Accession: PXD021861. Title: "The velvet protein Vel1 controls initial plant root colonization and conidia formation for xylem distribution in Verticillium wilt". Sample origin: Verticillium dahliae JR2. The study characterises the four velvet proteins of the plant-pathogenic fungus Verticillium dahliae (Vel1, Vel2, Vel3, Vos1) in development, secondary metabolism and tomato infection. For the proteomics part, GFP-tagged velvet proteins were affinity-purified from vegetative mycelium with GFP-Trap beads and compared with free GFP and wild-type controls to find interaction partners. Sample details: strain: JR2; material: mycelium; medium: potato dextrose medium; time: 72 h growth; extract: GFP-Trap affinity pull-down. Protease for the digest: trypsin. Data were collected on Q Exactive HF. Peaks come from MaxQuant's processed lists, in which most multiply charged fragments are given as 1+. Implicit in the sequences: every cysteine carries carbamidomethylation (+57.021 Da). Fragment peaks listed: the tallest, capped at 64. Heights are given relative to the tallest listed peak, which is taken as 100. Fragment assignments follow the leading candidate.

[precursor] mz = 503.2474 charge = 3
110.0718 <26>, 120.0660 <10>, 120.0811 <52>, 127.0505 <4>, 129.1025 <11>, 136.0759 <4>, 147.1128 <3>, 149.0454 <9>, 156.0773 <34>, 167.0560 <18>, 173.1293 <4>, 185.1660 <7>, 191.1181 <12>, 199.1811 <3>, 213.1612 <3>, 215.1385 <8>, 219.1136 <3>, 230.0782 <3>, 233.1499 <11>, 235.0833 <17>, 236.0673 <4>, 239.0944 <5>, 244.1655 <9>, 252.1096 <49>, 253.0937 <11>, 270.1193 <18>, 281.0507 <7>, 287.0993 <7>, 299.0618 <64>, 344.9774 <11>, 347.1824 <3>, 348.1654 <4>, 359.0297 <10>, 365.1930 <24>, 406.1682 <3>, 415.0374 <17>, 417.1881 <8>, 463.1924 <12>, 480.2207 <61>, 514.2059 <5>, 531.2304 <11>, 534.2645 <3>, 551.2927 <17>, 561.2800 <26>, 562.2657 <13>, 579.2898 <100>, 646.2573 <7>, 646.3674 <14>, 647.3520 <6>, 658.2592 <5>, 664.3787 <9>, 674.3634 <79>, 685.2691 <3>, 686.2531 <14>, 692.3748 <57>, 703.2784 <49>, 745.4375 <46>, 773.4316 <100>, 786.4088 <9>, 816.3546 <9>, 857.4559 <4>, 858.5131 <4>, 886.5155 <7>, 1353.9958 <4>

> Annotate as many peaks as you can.
y1	156.0773
y2	270.1193
y3	417.1881
y4	531.2304
y5	646.2573
y6	703.2784
b2	252.1096
b3	365.1930
b4	480.2207
b5	579.2898
b6	692.3748
y2-NH3	253.0937
y2-NH3++	127.0505
y4-NH3	514.2059
y6-H2O	685.2691
y6-NH3	686.2531
b2-NH3	235.0833
b3-H2O	347.1824
b3-NH3	348.1654
b4-NH3	463.1924
b5-H2O	561.2800
b5-NH3	562.2657
b6-H2O	674.3634
a5	551.2927
a6	664.3787
int(VL-CO)	185.1660
int(VL)	213.1612
int(DN)	230.0782
int(GDN)	287.0993
imm. H	110.0718
imm. F	120.0811

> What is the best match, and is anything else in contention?
NHLDVLIGDNFNH
Confidence: 99%